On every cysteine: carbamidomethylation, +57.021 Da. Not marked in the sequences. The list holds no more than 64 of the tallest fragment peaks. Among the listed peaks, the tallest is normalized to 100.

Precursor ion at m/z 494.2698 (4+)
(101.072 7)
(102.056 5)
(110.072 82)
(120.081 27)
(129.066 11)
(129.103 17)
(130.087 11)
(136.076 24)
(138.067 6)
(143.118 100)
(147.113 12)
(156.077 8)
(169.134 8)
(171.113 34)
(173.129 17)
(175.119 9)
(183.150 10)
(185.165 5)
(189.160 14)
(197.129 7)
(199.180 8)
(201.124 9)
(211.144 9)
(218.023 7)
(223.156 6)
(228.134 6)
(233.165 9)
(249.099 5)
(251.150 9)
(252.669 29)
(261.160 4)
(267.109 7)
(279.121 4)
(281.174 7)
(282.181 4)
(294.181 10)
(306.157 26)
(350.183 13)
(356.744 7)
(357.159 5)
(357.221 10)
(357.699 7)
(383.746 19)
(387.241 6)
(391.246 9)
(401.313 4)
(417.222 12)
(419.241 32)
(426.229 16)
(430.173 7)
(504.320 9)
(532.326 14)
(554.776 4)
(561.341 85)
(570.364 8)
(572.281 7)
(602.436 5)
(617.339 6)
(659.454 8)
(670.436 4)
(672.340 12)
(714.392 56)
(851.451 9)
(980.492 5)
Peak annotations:
101.072: imm(Q)
102.056: imm(E)
110.072: imm(H)
136.076: imm(Y)
175.119: y_1
306.157: b_3
357.699: y_6++
391.246: a_4
417.222: y_3
419.241: b_4
426.229: y_7++
430.173: int YEH
532.326: b_5
572.281: y_9++
617.339: y_5
672.340: y_11++
714.392: y_6
851.451: y_7
980.492: y_8
Best match: PAHLIVSLYEHPSINQR (very high)
Molecular formula: C89H140N26O25
Theoretical neutral mass: 1973.0483 Da
Organism: Homo sapiens
Neutral mass: 1973.050 Da
Order not fixed by the main ion series: P1-H3, S7-L8, S13-I14, N15-Q16

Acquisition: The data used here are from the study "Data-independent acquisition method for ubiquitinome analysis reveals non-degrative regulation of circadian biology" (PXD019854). The sample is from Homo sapiens. Sample details: strain: U2OS; material: cells; treatment: MG132 (proteasome inhibitor); dose: 10 µM; time: 4 h; medium: DMEM with 10% fetal bovine serum; extract: diGly (K-ε-GG) antibody enrichment; fraction: pool P2. Enzyme used for proteolysis: trypsin. Note that the data were acquired on Q Exactive with HCD fragmentation.